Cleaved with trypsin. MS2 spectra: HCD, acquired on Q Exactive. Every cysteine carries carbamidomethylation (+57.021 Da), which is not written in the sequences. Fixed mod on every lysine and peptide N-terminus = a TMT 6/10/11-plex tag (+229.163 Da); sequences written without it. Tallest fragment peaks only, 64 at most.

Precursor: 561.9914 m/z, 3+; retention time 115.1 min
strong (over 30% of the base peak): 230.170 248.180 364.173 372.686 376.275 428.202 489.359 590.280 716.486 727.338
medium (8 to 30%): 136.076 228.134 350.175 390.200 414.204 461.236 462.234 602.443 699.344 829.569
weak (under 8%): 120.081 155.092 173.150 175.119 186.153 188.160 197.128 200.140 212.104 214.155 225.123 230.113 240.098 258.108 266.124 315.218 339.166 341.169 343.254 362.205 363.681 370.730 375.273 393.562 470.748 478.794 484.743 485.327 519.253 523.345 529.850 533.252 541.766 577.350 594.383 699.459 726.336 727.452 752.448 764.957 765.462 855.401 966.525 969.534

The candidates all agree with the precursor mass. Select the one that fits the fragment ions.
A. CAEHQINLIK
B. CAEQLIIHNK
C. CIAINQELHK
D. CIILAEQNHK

A: CAEHQINLIK. Matched b and y ions: 14 for A, 5 for B, 2 for C and 2 for D.

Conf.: 99%
Ions assigned:
- 200.140: internal-IN-CO
- 228.134: internal-IN
- 230.170: cleaved tag
- 266.124: internal-HQ
- 362.205: a1
- 364.173: b4++
- 376.275: y1
- 390.200: b1
- 428.202: b5++
- 461.236: b2
- 484.743: b6++
- 489.359: y2
- 533.252: b7-NH3++
- 541.766: b7++
- 590.280: b3
- 602.443: y3
- 699.344: a4
- 699.459: y4-NH3
- 716.486: y4
- 727.338: b4
- 829.569: y5
- 855.401: b5